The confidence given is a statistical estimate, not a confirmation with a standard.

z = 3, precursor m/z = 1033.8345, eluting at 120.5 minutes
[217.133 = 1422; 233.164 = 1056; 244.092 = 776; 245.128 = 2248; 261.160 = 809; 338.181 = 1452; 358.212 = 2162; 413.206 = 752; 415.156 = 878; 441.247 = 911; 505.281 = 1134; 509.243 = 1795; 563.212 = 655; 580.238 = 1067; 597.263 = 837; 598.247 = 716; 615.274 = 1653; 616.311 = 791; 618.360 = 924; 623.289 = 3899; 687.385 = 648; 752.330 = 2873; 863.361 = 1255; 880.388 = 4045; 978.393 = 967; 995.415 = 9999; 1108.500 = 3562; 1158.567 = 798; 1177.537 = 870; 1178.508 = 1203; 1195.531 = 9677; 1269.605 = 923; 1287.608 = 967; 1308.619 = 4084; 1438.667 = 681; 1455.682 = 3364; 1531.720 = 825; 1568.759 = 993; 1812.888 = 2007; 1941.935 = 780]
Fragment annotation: 338.181 y2 +YR; 509.243 y4 +GN; 623.289 y5 +N; 752.330 y6 +E; 880.388 y7 +Q; 995.415 y8 +D; 1108.500 y9 +I; 1195.531 y10 +S; 1308.619 y11 +L; 1455.682 y12 +F; 1568.759 y13 +L; 1812.888 y15 +PF; 1941.935 y16 +E; 415.156 b4; 615.274 b6 +SI; 1158.567 b11; 1287.608 b12 +E; 1531.720 b14 +PF; 863.361 y7-NH3; 978.393 y8-NH3; 1178.508 y10-NH3; 1438.667 y12-NH3; 597.263 b6-H2O; 598.247 b6-NH3; 217.133 PF-CO internal; 233.164 FL-CO internal; 244.092 QD internal; 245.128 PF internal; 261.160 FL internal; 358.212 PFL internal; 505.281 PFLF internal; 618.360 PFLFL internal
Assignment: GNQDSISLETIEPFLFLSIDQENGNYR, confident, 99%
PTMs: none | Calculated mass: 3098.4833 Da | Mass error: -0.5 ppm | Matched intensity: 91% | Protein match: Immunity protein WapI (wapI, Q07836) | Measured neutral mass: 3098.482 Da | Order not fixed by the main ion series: G1-D4, S5-I6, S7-I11, P13-F14, G24-N25, Y26-R27

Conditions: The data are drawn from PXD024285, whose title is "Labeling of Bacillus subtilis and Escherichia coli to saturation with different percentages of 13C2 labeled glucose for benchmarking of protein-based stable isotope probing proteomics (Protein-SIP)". Species listed for the study: Escherichia coli and Bacillus subtilis subsp. subtilis 6051-HGW. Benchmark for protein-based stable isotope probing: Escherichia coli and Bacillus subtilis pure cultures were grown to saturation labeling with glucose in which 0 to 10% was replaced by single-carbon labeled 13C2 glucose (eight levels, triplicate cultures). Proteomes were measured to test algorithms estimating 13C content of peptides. Sample conditions: strain: ATCC 6051; material: cells; medium: Bacillus minimal medium with glucose; treatment: glucose-2-13C labeling; dose: 0% 13C2 glucose (natural abundance). Digestion: trypsin. Run on Q Exactive Plus, fragmented with HCD.